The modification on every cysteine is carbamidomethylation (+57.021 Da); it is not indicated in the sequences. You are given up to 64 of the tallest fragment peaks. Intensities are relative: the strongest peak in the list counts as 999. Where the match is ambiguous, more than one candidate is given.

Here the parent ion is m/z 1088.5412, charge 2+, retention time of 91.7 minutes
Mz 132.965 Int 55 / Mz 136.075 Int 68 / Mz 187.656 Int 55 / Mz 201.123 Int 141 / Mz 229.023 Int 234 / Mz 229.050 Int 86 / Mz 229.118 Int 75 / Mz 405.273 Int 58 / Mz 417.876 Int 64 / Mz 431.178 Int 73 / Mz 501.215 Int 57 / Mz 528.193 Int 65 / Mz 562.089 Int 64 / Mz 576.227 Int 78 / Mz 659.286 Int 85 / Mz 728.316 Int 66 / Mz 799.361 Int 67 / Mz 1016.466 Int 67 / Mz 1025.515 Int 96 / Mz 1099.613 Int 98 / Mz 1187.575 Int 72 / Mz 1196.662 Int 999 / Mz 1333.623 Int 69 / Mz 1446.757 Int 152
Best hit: DVESDLASYPPPAVSSSLVSR
Estimated probability: 90%
Calculated monoisotopic mass: 2175.0695 Da
Error: -0.8 ppm
Protein's organism: Homo sapiens
Precursor neutral mass: 2175.068 Da
Order not fixed by the main ion series: D1-S4, D5-L6, S8-Y9, P11-R21
Explained peaks: 136.075 Imm-Y; 201.123 int SL; 229.118 int VE; 431.178 b4; 528.193 b5-H2O; 659.286 b6; 1099.613 y11; 1196.662 y12; 1446.757 y14

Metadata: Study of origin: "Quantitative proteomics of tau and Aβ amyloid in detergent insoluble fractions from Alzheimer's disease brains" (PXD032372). The sample was taken from Homo sapiens. Proteolysis was carried out with trypsin. Instrument: Orbitrap Eclipse (fragmentation by HCD).